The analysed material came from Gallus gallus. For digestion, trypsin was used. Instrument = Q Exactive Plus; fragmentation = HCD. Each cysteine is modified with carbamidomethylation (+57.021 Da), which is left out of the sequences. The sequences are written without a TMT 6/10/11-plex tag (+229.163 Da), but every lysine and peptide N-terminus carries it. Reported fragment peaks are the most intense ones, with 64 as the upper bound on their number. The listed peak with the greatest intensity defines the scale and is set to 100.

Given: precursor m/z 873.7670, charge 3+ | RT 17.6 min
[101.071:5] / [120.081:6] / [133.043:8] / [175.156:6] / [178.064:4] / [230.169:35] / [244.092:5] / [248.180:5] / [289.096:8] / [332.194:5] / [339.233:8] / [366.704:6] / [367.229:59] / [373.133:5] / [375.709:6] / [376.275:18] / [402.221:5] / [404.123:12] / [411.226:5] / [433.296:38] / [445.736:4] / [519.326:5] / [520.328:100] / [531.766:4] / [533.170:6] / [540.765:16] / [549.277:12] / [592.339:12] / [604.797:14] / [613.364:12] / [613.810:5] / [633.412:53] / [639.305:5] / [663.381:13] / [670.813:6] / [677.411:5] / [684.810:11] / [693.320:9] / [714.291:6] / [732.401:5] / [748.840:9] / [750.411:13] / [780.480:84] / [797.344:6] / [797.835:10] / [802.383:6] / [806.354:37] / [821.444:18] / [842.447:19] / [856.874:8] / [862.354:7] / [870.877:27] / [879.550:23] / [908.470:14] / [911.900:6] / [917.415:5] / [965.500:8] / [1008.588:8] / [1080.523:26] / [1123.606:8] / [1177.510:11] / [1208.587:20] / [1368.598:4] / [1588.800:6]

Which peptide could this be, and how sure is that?
- HPQASASGDQCQDEVFISGK (almost certain, 99%)

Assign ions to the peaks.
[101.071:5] [immonium Q] / [120.081:6] [immonium F] / [133.043:8] [immonium C(cam)] / [175.156:6] [unknown] / [178.064:4] [unknown] / [230.169:35] [whole tag] / [244.092:5] [int. DQ] / [248.180:5] [unknown] / [289.096:8] [int. QC] / [332.194:5] [b4 2+] / [339.233:8] [a1] / [366.704:6] [b5-H2O 2+] / [367.229:59] [b1] / [373.133:5] [int. QDE] / [375.709:6] [b5 2+] / [376.275:18] [y1] / [402.221:5] [b6-H2O 2+] / [404.123:12] [int. DQC] / [411.226:5] [b6 2+] / [433.296:38] [y2] / [445.736:4] [b7-H2O 2+] / [519.326:5] [unknown] / [520.328:100] [y3] / [531.766:4] [b9-H2O 2+] / [533.170:6] [unknown] / [540.765:16] [b9 2+] / [549.277:12] [unknown] / [592.339:12] [b3] / [604.797:14] [b10 2+] / [613.364:12] [unknown] / [613.810:5] [unknown] / [633.412:53] [y4] / [639.305:5] [unknown] / [663.381:13] [b4] / [670.813:6] [unknown] / [677.411:5] [unknown] / [684.810:11] [b11 2+] / [693.320:9] [unknown] / [714.291:6] [unknown] / [732.401:5] [b5-H2O] / [748.840:9] [b12 2+] / [750.411:13] [b5] / [780.480:84] [y5] / [797.344:6] [b13-H2O 2+] / [797.835:10] [b13-NH3 2+] / [802.383:6] [unknown] / [806.354:37] [b13 2+] / [821.444:18] [b6] / [842.447:19] [unknown] / [856.874:8] [unknown] / [862.354:7] [b14-NH3 2+] / [870.877:27] [b14 2+] / [879.550:23] [y6] / [908.470:14] [b7] / [911.900:6] [b15-NH3 2+] / [917.415:5] [unknown] / [965.500:8] [b8] / [1008.588:8] [y7] / [1080.523:26] [b9] / [1123.606:8] [y8] / [1177.510:11] [unknown] / [1208.587:20] [b10] / [1368.598:4] [b11] / [1588.800:6] [unknown]

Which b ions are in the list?
b1, b3, b4, b5, b6, b7, b8, b9, b10, b11, b12, b13 and b14.

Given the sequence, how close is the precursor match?
The mass error is -0.3 ppm, as the calculated m/z is 873.7673.

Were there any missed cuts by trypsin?
Zero.